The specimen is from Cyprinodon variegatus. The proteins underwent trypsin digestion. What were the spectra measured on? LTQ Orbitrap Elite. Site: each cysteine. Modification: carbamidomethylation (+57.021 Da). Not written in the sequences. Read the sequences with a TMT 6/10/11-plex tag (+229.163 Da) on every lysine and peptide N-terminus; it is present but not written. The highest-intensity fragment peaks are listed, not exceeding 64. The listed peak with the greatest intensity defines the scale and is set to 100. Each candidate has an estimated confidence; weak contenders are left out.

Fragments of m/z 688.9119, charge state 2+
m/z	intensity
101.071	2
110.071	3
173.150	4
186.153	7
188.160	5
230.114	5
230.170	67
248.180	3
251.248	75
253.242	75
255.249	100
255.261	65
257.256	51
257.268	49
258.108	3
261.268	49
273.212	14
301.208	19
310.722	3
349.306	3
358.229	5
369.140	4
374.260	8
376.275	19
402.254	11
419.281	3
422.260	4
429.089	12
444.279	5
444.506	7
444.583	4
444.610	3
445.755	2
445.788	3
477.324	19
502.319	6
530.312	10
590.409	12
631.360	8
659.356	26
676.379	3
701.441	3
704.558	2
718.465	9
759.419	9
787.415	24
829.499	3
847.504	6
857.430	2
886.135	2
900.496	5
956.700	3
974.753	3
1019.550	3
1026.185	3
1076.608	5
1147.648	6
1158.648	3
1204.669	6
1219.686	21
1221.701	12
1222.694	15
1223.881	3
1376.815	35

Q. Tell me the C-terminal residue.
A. K, lysine.

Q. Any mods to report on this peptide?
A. None.

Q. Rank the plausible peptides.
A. ATQEQLTK
Confidence: near certain, 99%
Could also be: nothing close

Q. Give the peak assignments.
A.
101.071 imm. Q
230.170 whole tag
273.212 a1
301.208 b1
374.260 a2
376.275 y1
402.254 b2
477.324 y2
502.319 a3
530.312 b3
590.409 y3
631.360 a4
659.356 b4
701.441 y4-NH3
718.465 y4
759.419 a5
787.415 b5
829.499 y5-H2O
847.504 y5
900.496 b6
1076.608 y7
1376.815 precursor

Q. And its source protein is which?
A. Ribosome binding protein 1a (A0A3Q2ECP7), residues 1093 to 1100; the same sequence is also encoded elsewhere (other genes: 1).

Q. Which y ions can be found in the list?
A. y1, y2, y3, y4, y5 and y7.

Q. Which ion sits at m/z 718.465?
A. The peak at m/z 718.465 is assigned to y4, which represents the last 4 residues (QLTK), charge 1+.